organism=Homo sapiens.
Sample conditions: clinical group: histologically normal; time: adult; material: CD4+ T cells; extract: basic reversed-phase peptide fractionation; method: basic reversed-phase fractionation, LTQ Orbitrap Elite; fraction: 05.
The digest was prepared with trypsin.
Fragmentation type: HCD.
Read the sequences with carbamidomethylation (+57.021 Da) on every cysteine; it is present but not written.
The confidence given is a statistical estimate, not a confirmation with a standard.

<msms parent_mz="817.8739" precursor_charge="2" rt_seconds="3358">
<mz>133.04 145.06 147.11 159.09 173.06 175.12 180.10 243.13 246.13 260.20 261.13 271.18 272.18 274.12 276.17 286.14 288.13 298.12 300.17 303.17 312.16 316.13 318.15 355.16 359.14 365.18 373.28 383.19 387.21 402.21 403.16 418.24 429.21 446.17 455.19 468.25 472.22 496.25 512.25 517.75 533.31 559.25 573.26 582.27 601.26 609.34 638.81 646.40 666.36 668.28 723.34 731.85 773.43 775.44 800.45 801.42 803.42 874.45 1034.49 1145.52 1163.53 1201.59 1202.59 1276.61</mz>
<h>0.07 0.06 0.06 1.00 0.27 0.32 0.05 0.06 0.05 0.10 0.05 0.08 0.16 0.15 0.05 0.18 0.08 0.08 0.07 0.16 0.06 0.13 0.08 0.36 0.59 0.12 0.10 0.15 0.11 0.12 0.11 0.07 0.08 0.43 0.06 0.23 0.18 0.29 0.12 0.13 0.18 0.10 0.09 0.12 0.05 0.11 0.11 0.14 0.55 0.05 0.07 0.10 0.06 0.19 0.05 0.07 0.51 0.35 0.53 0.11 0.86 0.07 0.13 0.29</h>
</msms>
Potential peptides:
- (+43.01)-EWIECAHGIGYTR: 99%
PTMs: carbamylation on the N-terminus
Formula: C71H103N21O22S
Cleavages seen: 11 of 12
Protein: NADH dehydrogenase [ubiquinone] iron-sulfur protein 5 (NDUFS5, O43920)
Protein positions: 39-51
Neutral mass: 1633.733 Da
Order not shown by the fragments: G10-Y11
Ion assignments: W immonium (159.09), y10 (1163.53), b2 (359.14), y6 (666.36), y9 (1034.49), y7 (803.42), y8 (874.45), y1 (175.12), y4 (496.25), y11 (1276.61), b1 (173.06), b3 (472.22), internal-WI-28 (272.18), y9^2 (517.75), y7^2 (402.21), y10^2 (582.27), y10-18 (1145.52), y11^2 (638.81), internal-IEC (403.16), y5 (609.34), y12^2 (731.85), y10-18^2 (573.26), y8-17^2 (429.21), C(cam) immonium (133.04), internal-WI (300.17), y12-17^2 (723.34), internal-IE (243.13), a1 (145.06), b4 (601.26), y2 (276.17)